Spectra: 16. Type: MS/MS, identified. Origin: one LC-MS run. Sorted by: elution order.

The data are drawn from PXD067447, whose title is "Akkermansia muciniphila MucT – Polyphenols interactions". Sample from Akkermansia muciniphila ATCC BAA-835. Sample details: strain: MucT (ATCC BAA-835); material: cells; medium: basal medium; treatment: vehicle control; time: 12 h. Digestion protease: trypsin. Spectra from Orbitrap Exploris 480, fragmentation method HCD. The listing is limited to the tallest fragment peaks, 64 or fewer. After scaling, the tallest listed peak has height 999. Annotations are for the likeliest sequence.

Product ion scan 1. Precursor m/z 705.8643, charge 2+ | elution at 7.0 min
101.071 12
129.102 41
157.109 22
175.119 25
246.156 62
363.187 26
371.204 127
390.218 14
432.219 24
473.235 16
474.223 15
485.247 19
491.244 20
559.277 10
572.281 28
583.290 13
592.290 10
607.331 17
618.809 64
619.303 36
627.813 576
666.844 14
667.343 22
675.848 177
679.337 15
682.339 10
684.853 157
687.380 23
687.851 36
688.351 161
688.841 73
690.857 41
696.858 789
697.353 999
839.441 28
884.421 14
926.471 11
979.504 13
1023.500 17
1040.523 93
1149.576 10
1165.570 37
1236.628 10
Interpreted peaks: 175.119 = y1 +R, 246.156 = y2 +A, 432.219 = y4 +GE, 839.441 = y8, 926.471 = y9 +S, 1040.523 = y10 +N, 627.813 = y12++ +VD, 371.204 = b3 +RVD, 485.247 = b4 +N, 572.281 = b5 +S, 979.504 = b9, 1165.570 = b11 +GE, 583.290 = b11++, 618.809 = b12++ +A, 157.109 = y1-H2O, 363.187 = y7-NH3++, 1023.500 = y10-NH3, 619.303 = y12-NH3++, 696.858 = parent-H2O++, 697.353 = parent-NH3++
Proposed peptide: RVDNSPPGRGEAR, 99%
Intensity explained: 77%
Residues the ladder does not order: V2-D3, P6-R9, G10-E11

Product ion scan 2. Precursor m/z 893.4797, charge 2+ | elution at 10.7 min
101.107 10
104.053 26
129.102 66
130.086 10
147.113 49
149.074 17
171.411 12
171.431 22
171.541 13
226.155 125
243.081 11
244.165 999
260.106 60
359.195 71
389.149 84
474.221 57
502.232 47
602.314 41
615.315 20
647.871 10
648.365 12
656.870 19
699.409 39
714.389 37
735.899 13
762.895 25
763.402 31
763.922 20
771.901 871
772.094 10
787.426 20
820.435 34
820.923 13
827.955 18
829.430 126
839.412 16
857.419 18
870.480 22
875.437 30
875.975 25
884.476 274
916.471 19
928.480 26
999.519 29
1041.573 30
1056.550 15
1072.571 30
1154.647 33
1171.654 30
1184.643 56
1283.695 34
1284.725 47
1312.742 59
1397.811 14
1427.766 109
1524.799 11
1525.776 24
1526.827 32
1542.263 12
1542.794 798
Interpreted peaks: 147.113 = y1 +K, 244.165 = y2 +P, 359.195 = y3 +D, 474.221 = y4 +D, 602.314 = y5 +K, 787.426 = y7 +GK, 916.471 = y8 +E, 1072.571 = y9 +R, 1171.654 = y10 +V, 1284.725 = y11 +I, 1397.811 = y12 +I, 699.409 = y12++, 763.922 = y13++ +E, 827.955 = y14++ +Q, 260.106 = b2 +MQ, 389.149 = b3 +E, 502.232 = b4 +I, 615.315 = b5 +I, 714.389 = b6 +V, 870.480 = b7 +R, 999.519 = b8 +E, 1056.550 = b9 +G, 1184.643 = b10 +K, 1312.742 = b11 +K, 656.870 = b11++, 1427.766 = b12 +D, 1542.794 = b13 +D, 771.901 = b13++, 820.435 = b14++ +P, 129.102 = y1-H2O, 130.086 = y1-NH3, 226.155 = y2-H2O, 243.081 = b2-NH3, 647.871 = b11-H2O++, 648.365 = b11-NH3++, 1524.799 = b13-H2O, 1525.776 = b13-NH3, 762.895 = b13-H2O++, 884.476 = parent-H2O++, 101.107 = imm(K), 104.053 = imm(M), 763.402 = b13-H2O++ M+1
Proposed peptide: MQEIIVREGKKDDPK, 99%
Intensity explained: 90%
Residues the ladder does not order: none

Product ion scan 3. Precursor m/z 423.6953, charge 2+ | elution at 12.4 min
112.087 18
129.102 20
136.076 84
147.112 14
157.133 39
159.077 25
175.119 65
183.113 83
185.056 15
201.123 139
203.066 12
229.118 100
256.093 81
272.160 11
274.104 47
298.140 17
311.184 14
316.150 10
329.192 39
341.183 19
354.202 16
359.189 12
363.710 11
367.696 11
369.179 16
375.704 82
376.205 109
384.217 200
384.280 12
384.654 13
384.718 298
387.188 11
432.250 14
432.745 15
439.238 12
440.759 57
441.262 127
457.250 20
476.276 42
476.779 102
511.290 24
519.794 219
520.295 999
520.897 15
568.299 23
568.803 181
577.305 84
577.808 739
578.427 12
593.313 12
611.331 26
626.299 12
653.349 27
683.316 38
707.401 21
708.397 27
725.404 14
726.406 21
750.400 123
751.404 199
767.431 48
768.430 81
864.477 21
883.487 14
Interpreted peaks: 147.112 = y1 +K, 626.299 = y5, 683.316 = y6 +G, 129.102 = y1-H2O, 136.076 = imm(Y)
Proposed peptide: YGGQYMK, 90%
Intensity explained: 3%
Residues the ladder does not order: G3-M6
Looks chimeric with: LDSAIPGRQPGR, charge 3, m/z 422.90; its peaks: 175.119 = y1, 229.118 = b2, 316.150 = b3, 329.192 = y3, 387.188 = b4, 457.250 = y4, 767.431 = y7

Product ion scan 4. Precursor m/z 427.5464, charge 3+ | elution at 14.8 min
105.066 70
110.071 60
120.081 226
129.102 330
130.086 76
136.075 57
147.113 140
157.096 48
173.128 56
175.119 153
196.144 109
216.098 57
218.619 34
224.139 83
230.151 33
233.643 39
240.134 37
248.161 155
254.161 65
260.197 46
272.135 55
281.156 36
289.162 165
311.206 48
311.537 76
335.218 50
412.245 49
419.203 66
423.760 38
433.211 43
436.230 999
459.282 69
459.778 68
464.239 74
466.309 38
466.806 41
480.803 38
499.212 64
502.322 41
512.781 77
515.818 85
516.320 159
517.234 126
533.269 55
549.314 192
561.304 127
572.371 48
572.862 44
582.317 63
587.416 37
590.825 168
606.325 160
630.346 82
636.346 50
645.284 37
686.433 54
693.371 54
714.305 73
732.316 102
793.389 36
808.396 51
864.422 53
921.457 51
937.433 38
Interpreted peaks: 175.119 = y1 +R, 289.162 = y2 +N, 436.230 = y3 +F, 218.619 = y3++, 549.314 = y4 +I, 636.346 = y5 +S, 693.371 = y6 +G, 808.396 = y7 +D, 937.433 = y8 +E, 533.269 = y9++ +K, 216.098 = b2 +SQ, 645.284 = b6, 732.316 = b7 +S, 272.135 = y2-NH3, 419.203 = y3-NH3, 714.305 = b7-H2O, 120.081 = imm(F)
Proposed peptide: SQKEDGSIFNR, 99%
Intensity explained: 40%
Residues the ladder does not order: S1-Q2

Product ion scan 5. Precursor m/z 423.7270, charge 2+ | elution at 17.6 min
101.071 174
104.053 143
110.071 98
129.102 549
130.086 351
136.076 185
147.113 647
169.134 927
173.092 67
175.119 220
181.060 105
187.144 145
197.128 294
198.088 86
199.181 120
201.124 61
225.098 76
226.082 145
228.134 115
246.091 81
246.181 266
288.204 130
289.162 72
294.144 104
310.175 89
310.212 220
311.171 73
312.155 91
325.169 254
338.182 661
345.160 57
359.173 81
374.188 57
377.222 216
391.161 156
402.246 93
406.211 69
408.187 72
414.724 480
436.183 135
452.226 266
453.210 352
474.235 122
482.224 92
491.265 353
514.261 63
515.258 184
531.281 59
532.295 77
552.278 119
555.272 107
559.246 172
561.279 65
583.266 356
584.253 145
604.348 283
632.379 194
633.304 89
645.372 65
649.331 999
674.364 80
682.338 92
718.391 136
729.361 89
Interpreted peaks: 175.119 = y1 +R, 288.204 = y2 +L, 718.391 = y6, 228.134 = b2 +QV, 359.173 = b3 +M, 559.246 = b5 +EA, 101.071 = a1, 414.724 = parent-H2O++, 104.053 = imm(M)
Proposed peptide: QVMEALR, 90%
Intensity explained: 13%
Residues the ladder does not order: E4-A5

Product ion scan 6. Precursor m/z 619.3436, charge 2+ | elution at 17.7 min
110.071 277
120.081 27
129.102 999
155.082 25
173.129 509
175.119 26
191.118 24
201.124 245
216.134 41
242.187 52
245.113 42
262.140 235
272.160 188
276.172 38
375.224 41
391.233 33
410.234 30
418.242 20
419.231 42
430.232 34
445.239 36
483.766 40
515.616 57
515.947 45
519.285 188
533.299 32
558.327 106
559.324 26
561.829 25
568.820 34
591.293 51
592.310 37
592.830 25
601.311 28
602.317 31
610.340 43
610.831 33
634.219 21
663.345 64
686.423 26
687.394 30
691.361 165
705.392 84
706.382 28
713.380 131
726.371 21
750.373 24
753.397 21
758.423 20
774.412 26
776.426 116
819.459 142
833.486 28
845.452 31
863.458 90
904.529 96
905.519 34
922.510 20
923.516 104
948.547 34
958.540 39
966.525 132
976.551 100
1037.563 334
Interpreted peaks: 262.140 = y2 +KD, 375.224 = y3 +L, 533.299 = y5 +SA, 691.361 = y7 +AS, 819.459 = y8 +K, 410.234 = y8++, 966.525 = y9 +F, 483.766 = y9++, 1037.563 = y10 +A, 519.285 = y10++, 568.820 = y11++ +V, 201.124 = b2 +TV, 272.160 = b3 +A, 419.231 = b4 +F, 705.392 = b7 +KAS, 863.458 = b9 +SA, 976.551 = b10 +L, 245.113 = y2-NH3, 602.317 = y6-H2O, 774.412 = b8-H2O, 845.452 = b9-H2O, 958.540 = b10-H2O, 173.129 = a2, 391.233 = a4, 948.547 = a10, 610.340 = parent-H2O++, 610.831 = parent-NH3++, 242.187 = internal-LK, 276.172 = internal-FK, 418.242 = internal-AFKA, 120.081 = imm(F)
Proposed peptide: TVAFKASSALKD, 99%
Intensity explained: 54%
Residues the ladder does not order: A6-S7, S8-A9, K11-D12

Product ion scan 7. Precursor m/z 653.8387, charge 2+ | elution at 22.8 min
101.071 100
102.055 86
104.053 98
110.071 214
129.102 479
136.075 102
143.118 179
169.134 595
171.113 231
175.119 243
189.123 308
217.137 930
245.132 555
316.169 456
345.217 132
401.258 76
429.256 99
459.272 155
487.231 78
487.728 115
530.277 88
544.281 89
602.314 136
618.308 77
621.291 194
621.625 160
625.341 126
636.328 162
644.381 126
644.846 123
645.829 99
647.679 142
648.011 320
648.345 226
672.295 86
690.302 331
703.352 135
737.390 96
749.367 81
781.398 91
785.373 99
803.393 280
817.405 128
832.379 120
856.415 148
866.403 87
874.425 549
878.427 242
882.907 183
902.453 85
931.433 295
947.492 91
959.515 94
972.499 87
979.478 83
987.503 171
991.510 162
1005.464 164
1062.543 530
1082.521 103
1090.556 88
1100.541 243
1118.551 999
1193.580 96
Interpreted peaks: 189.123 = y2 +LG, 878.427 = y10, 991.510 = y11 +L, 1062.543 = y12 +A, 1193.580 = y13 +M, 245.132 = b2 +LM, 316.169 = b3 +A, 429.256 = b4 +L, 644.381 = b6 +KS, 947.492 = b9 +STD, 1118.551 = b12 +GGG, 171.113 = y2-H2O, 1100.541 = b12-H2O, 217.137 = a2, 401.258 = a4, 1090.556 = a12, 104.053 = imm(M)
Proposed peptide: LMALKSSTDGGGLG, 99%
Intensity explained: 40%
Residues the ladder does not order: K5-S6, S7-D9, L13-G14

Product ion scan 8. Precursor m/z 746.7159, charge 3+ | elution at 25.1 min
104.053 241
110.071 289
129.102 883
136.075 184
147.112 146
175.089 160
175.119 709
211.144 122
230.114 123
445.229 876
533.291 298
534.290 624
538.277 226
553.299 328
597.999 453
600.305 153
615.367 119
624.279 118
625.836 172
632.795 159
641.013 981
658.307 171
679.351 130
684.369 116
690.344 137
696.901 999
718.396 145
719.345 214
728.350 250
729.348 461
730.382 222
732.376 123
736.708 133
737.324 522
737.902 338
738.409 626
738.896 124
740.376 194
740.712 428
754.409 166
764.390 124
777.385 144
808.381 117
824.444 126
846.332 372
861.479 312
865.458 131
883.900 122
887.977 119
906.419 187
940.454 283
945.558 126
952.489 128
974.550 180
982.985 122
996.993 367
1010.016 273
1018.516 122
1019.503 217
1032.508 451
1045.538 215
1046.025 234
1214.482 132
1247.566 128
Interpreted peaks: 175.119 = y1 +R, 861.479 = y8, 974.550 = y9 +I, 615.367 = y11++ +VR, 696.901 = y12++ +Y, 754.409 = y13++ +D, 641.013 = y16+++ +EQR, 1018.516 = y17++ +D, 679.351 = y17+++, 846.332 = b7, 632.795 = b10++ +YVR, 883.900 = b15++, 940.454 = b16++ +L, 996.993 = b17++ +I, 1032.508 = b18++ +A, 887.977 = y15-NH3++, 952.489 = y16-NH3++, 1010.016 = y17-NH3++, 1045.538 = y18-NH3++, 1247.566 = b10-NH3, 624.279 = b10-NH3++, 175.089 = a2, 740.712 = parent-H2O+++, 104.053 = imm(M), 136.075 = imm(Y)
Proposed peptide: MADEQRDYVRISQSSLIAR, 99%
Intensity explained: 42%
Residues the ladder does not order: M1-A2, E4-R6, V9-R10, S12-S15

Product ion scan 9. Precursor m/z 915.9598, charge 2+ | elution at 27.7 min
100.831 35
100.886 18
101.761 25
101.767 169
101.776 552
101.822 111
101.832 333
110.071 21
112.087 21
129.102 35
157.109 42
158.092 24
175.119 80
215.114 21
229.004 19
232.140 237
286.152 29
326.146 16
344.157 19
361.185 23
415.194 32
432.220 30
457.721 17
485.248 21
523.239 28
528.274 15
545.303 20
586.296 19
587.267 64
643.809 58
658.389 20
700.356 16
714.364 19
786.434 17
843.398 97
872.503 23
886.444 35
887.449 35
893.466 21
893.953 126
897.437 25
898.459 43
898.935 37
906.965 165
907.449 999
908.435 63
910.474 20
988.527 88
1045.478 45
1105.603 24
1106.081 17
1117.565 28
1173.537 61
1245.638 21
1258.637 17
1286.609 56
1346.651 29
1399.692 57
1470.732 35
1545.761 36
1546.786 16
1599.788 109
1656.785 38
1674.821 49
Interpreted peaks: 175.119 = y1 +R, 232.140 = y2 +G, 361.185 = y3 +E, 432.220 = y4 +A, 545.303 = y5 +L, 658.389 = y6 +L, 786.434 = y7 +Q, 988.527 = y9 +AM, 1117.565 = y10 +E, 1245.638 = y11 +Q, 1346.651 = y12 +T, 1545.761 = y14 +AQ, 1674.821 = y15 +E, 286.152 = b2 +RE, 485.248 = b4 +AQ, 586.296 = b5 +T, 714.364 = b6 +Q, 843.398 = b7 +E, 457.721 = b8++ +A, 1045.478 = b9 +M, 523.239 = b9++, 1173.537 = b10 +Q, 587.267 = b10++, 1286.609 = b11 +L, 643.809 = b11++, 1399.692 = b12 +L, 700.356 = b12++, 1470.732 = b13 +A, 1599.788 = b14 +E, 1656.785 = b15 +G, 157.109 = y1-H2O, 158.092 = y1-NH3, 215.114 = y2-NH3, 344.157 = y3-NH3, 415.194 = y4-NH3, 528.274 = y5-NH3, 906.965 = parent-H2O++, 907.449 = parent-NH3++, 112.087 = imm(R-NH3)
Proposed peptide: REAQTQEAMQLLAEGR, 99%
Intensity explained: 60%
Residues the ladder does not order: A3-Q4

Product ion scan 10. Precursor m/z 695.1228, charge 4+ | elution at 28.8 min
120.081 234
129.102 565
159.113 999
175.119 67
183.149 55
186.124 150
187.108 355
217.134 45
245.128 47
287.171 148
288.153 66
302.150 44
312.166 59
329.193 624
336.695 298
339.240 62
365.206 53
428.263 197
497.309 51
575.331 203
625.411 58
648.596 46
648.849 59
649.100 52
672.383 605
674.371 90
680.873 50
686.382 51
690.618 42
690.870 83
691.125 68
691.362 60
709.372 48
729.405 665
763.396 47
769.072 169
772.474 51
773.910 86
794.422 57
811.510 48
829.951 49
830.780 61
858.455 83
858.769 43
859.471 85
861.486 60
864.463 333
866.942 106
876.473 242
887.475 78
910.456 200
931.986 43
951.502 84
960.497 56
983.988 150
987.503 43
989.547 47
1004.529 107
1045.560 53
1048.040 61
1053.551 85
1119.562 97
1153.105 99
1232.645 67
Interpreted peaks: 175.119 = y1 +R, 329.193 = y3 +PG, 428.263 = y4 +V, 575.331 = y5 +F, 672.383 = y6 +P, 336.695 = y6++, 729.405 = y7 +G, 365.206 = y7++, 876.473 = y8 +F, 1004.529 = y9 +Q, 1119.562 = y10 +D, 1232.645 = y11 +L, 680.873 = y12++ +K, 773.910 = y14++ +GE, 866.942 = y16++ +GE, 910.456 = y17++ +S, 983.988 = y18++ +F, 1048.040 = y19++ +K, 1153.105 = y21++ +PI, 769.072 = y21+++, 830.780 = y23+++ +GK, 864.463 = y24+++ +T, 648.596 = y24++++, 187.108 = b2 +SV, 288.153 = b3 +T, 811.510 = b8, 709.372 = b14++, 887.475 = b17++ +KLD, 951.502 = b18++ +Q, 1053.551 = b20++ +FG, 312.166 = y3-NH3, 987.503 = y9-NH3, 159.113 = a2, 690.618 = parent-H2O++++, 690.870 = parent-NH3++++, 186.124 = internal-GK, 217.134 = internal-PF-CO, 245.128 = internal-PF, 287.171 = internal-TGK, 302.150 = internal-FGP, 339.240 = internal-KPI, 120.081 = imm(F), 648.849 = y24++++ M+1, 649.100 = y24++++ M+2, 691.125 = parent-NH3++++ M+1
Proposed peptide: SVTGKPIKFSGEGEKLDQFGPFVPGR, 99%
Intensity explained: 82%
Residues the ladder does not order: S1-V2, G4-K5, P6-I7, G11-E12, G13-E14, P24-G25

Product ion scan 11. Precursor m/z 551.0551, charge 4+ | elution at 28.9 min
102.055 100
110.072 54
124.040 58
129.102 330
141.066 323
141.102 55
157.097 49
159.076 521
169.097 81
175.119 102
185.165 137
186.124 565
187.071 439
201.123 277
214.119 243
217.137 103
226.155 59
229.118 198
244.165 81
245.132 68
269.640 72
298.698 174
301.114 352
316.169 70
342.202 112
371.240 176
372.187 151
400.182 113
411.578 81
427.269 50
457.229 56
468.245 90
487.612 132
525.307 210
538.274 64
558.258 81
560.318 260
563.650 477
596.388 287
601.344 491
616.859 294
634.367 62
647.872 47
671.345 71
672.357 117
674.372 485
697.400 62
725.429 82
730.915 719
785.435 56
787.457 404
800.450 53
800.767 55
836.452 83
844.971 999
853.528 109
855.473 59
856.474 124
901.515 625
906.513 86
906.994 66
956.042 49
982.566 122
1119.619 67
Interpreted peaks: 175.119 = y1 +R, 371.240 = y3 +PV, 186.124 = y3++, 596.388 = y5 +PK, 298.698 = y5++, 725.429 = y6 +E, 853.528 = y7 +K, 427.269 = y7++, 982.566 = y8 +E, 1119.619 = y9 +H, 560.318 = y9++, 616.859 = y10++ +L, 411.578 = y10+++, 674.372 = y11++ +D, 730.915 = y12++ +L, 487.612 = y12+++, 787.457 = y13++ +I, 525.307 = y13+++, 844.971 = y14++ +D, 563.650 = y14+++, 901.515 = y15++ +I, 601.344 = y15+++, 634.367 = y16+++ +V, 187.071 = b2 +GE, 301.114 = b3 +N, 400.182 = b4 +V, 836.452 = b8-H2O, 159.076 = a2, 372.187 = a4, 201.123 = internal-ID-CO, 214.119 = internal-NV, 226.155 = internal-PK, 229.118 = internal-ID, 342.202 = internal-IDI, 457.229 = internal-DILD, 102.055 = imm(E), 110.072 = imm(H)
Proposed peptide: GENVIDILDLHEKEPKPVR, 99%
Intensity explained: 80%
Residues the ladder does not order: G1-E2, P15-K16, P17-V18

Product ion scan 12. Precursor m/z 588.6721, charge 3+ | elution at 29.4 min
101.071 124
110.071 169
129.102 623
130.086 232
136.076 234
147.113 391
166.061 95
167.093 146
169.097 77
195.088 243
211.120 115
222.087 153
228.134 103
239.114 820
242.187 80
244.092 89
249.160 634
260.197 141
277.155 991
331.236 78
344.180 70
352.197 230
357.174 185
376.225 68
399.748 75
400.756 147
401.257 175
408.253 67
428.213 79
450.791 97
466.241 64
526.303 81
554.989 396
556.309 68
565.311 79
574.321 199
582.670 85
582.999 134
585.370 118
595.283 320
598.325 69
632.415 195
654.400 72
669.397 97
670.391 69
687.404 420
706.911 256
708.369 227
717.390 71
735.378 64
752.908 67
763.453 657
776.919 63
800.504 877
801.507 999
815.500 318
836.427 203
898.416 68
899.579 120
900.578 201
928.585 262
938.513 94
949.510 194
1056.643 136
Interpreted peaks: 147.113 = y1 +K, 260.197 = y2 +L, 331.236 = y3 +A, 574.321 = y5 +NE, 687.404 = y6 +I, 815.500 = y7 +K, 408.253 = y7++, 928.585 = y8 +L, 1056.643 = y9 +Q, 585.370 = y10++ +L, 706.911 = y12++ +NE, 763.453 = y13++ +L, 554.989 = y14+++ +H, 239.114 = b2 +TH, 352.197 = b3 +L, 466.241 = b4 +N, 595.283 = b5 +E, 708.369 = b6 +L, 836.427 = b7 +Q, 949.510 = b8 +L, 717.390 = b12++, 752.908 = b13++ +A, 129.102 = y1-H2O, 130.086 = y1-NH3, 242.187 = y2-H2O, 556.309 = y5-H2O, 669.397 = y6-H2O, 211.120 = a2, 582.670 = parent-H2O+++, 582.999 = parent-NH3+++, 228.134 = internal-LN, 244.092 = internal-NE, 428.213 = internal-INEA, 101.071 = imm(Q), 110.071 = imm(H)
Proposed peptide: THLNELQLKINEALK, 99%
Intensity explained: 54%
Residues the ladder does not order: N11-E12
Looks chimeric with: LYVPAPFLKK, charge 2, m/z 588.36; its peaks: 277.155 = b2, 376.225 = b3, 632.415 = y5, 800.504 = y7, 899.579 = y8

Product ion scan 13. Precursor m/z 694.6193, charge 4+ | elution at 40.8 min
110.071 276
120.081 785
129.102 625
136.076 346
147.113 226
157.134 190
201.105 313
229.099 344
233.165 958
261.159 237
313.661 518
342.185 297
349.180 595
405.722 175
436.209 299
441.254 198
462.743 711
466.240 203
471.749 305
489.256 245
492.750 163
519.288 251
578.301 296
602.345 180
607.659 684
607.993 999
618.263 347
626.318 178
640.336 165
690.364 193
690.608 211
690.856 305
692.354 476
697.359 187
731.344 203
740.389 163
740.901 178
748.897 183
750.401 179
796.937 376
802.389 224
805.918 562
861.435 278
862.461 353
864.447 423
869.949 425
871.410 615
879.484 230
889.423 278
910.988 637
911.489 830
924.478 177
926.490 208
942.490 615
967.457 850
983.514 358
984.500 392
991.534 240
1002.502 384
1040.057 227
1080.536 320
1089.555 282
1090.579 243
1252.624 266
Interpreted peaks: 466.240 = y3 +YQR, 578.301 = y9++, 692.354 = y11++ +ID, 748.897 = y12++ +I, 805.918 = y13++ +N, 869.949 = y14++ +Q, 926.490 = y15++ +I, 983.514 = y16++ +N, 1040.057 = y17++ +L, 489.256 = b4, 626.318 = b5 +H, 313.661 = b5++, 697.359 = b6 +A, 349.180 = b6++, 405.722 = b7++ +L, 924.478 = b8 +N, 462.743 = b8++, 519.288 = b9++ +I, 640.336 = b11++ +QN, 991.534 = b17++, 740.389 = y12-NH3++, 861.435 = y14-NH3++, 690.364 = parent-NH3++++, 110.071 = imm(H), 120.081 = imm(F), 136.076 = imm(Y), 690.608 = parent-NH3++++ M+1, 690.856 = parent-NH3++++ M+2
Proposed peptide: RGFQHALNIQNIIDITFRGDYQR, 99%
Intensity explained: 39%
Residues the ladder does not order: R1-Q4, I13-D14, I15-F17, R18-D20, Y21-R23
Looks chimeric with: HGPYYIASLICGGPELYTK, charge 3, m/z 694.68; its peaks: 147.113 = y1, 618.263 = b5, 750.401 = y6, 802.389 = b7, 864.447 = y8, 889.423 = b8, 967.457 = y9, 1002.502 = b9, 1080.536 = y10

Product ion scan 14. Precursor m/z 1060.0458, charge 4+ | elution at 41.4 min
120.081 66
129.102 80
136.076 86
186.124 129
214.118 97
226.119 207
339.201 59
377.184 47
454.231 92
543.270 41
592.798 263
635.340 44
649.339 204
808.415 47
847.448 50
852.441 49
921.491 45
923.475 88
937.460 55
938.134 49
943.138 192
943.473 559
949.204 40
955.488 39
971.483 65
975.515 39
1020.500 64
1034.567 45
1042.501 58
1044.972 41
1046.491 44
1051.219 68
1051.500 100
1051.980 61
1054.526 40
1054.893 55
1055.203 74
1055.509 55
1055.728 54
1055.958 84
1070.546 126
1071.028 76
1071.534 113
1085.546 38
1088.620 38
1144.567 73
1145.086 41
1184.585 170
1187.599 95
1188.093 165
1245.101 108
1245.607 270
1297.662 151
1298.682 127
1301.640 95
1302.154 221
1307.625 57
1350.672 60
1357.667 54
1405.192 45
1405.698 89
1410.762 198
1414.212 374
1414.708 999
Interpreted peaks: 847.448 = y7, 1088.620 = y9 +LK, 955.488 = y16++, 1187.599 = y20++, 1245.101 = y21++ +D, 1301.640 = y22++ +I, 1414.212 = y24++ +PQ, 943.138 = y24+++, 214.118 = b2 +NV, 377.184 = b3 +Y, 852.441 = b7, 923.475 = b8 +A, 1070.546 = b9 +F, 1184.585 = b10 +N, 592.798 = b10++, 1297.662 = b11 +L, 649.339 = b11++, 1410.762 = b12 +L, 129.102 = y1-H2O, 1405.192 = y24-H2O++, 1405.698 = y24-NH3++, 186.124 = a2, 339.201 = internal-LPQ, 454.231 = internal-PQID, 120.081 = imm(F), 136.076 = imm(Y), 943.473 = y24+++ M+1, 1188.093 = y20++ M+1, 1245.607 = y21++ M+1, 1414.708 = y24++ M+1
Proposed peptide: NVYPHQIAFNLLPQIDSFTENGYTKEELKMLNEGRK, 90%
Intensity explained: 68%
Residues the ladder does not order: N1-V2, P4-I7, P13-Q14, S17-E20, N21-E27, L28-K29, M30-K36

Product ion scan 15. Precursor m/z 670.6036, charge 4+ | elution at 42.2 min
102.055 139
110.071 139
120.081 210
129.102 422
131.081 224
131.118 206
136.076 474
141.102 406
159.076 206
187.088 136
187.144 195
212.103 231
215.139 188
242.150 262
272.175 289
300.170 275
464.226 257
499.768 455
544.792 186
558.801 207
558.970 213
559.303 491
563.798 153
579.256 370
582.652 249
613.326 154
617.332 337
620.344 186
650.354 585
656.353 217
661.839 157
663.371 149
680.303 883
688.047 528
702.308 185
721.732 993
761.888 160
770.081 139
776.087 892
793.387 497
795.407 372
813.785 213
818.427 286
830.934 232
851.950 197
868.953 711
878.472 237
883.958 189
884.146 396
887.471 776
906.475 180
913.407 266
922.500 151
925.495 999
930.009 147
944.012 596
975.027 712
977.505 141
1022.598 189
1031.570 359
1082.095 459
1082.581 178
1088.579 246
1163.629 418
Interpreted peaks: 464.226 = y4, 579.256 = y5 +D, 680.303 = y6 +T, 793.387 = y7 +L, 906.475 = y8 +L, 977.505 = y9 +A, 795.407 = b13++, 851.950 = b14++ +I, 887.471 = b15++ +A, 944.012 = b16++ +L, 878.472 = b15-H2O++, 102.055 = imm(E), 120.081 = imm(F)
Proposed peptide: MLLDRFREAKAEEIALLTDMASR, 90%
Intensity explained: 23%
Residues the ladder does not order: M1-E13, M20-R23

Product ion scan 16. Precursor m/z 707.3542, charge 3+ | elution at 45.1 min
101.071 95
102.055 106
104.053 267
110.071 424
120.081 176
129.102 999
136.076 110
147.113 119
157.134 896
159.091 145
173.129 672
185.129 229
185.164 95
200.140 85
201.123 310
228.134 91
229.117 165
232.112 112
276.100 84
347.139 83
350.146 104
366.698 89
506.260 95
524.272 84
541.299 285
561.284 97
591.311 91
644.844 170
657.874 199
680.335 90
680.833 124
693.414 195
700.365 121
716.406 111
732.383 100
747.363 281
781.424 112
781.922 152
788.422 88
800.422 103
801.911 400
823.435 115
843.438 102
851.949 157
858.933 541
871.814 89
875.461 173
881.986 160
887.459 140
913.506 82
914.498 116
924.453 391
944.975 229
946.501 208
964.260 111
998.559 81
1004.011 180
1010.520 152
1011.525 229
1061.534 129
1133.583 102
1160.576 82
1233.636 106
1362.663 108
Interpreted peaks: 561.284 = y5, 747.363 = y6 +W, 875.461 = y7 +K, 1061.534 = y8 +W, 1233.636 = y10 +TA, 1362.663 = y11 +E, 823.435 = y14++ +AIV, 851.949 = y15++ +G, 887.459 = y16++ +A, 944.975 = y17++ +D, 232.112 = b2 +CK, 347.139 = b3 +D, 843.438 = y15-NH3++, 102.055 = imm(E), 104.053 = imm(M), 159.091 = imm(W)
Proposed peptide: CKDAGAIVETAWKWMTGPR, 99%
Intensity explained: 19%
Residues the ladder does not order: C1-K2, A6-V8, T10-A11, M15-R19